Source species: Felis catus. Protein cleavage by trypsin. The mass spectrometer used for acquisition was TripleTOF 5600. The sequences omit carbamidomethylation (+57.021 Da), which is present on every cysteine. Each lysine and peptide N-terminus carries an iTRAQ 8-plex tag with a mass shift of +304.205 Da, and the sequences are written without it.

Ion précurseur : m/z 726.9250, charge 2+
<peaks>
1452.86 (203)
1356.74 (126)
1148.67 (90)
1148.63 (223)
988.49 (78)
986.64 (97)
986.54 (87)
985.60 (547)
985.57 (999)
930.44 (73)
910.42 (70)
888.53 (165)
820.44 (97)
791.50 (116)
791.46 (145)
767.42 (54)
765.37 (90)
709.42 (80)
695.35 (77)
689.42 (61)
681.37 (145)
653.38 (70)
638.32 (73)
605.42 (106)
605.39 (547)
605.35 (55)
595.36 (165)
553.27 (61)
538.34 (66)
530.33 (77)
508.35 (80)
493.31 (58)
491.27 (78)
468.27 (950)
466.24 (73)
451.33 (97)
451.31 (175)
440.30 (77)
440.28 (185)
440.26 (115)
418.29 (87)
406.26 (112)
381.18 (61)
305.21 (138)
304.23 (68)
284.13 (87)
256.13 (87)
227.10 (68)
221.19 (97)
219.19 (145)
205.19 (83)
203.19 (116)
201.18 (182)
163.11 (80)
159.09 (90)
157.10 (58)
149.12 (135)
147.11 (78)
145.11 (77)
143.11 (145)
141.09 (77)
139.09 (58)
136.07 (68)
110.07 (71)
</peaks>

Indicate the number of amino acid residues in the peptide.
7 residues long.

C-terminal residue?
Lysine (K)

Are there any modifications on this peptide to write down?
No modifications to list.

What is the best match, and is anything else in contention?
1. YPPWPGK, 95%

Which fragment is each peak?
[(985.57, "y6"), (468.27, "b1"), (605.39, "y3"), (440.28, "a1"), (888.53, "y5"), (791.46, "y4"), (159.09, "W immonium"), (508.35, "y2"), (136.07, "Y immonium")]

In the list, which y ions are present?
y2, y3, y4, y5 and y6.

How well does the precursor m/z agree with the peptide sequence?
Referenced to the computed m/z of 726.9266, the error is -2.2 ppm.